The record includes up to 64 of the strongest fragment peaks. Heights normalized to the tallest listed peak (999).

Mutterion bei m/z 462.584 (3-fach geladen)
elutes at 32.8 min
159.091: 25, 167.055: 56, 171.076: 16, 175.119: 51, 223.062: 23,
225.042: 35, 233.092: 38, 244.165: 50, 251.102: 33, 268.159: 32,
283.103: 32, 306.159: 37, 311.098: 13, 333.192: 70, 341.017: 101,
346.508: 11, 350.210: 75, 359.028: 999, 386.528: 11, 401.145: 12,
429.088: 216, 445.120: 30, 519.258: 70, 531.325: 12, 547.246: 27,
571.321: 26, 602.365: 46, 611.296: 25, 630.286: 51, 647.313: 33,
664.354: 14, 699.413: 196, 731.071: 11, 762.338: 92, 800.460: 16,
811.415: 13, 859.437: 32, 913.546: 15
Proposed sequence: NTEQLTPAIRDK 0.90
Calculated mass: 1384.7310 Da
Bonds covered: 5 of 11
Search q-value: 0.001
Residues whose order the peaks leave open: N1-Q4, I9-K12
Fragment assignments:
350.210,y6++
531.325,y4+
602.365,y5+
699.413,y6+
800.460,y7+
913.546,y8+

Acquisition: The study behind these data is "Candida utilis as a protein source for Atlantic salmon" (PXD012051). Source organism: Salmo salar. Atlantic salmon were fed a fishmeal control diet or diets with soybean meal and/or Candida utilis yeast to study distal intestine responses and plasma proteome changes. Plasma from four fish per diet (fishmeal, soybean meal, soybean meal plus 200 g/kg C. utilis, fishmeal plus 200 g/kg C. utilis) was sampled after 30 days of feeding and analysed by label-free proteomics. Sample details: material: blood plasma. Proteins were cut into peptides with trypsin. Instrument for these spectra: Q Exactive.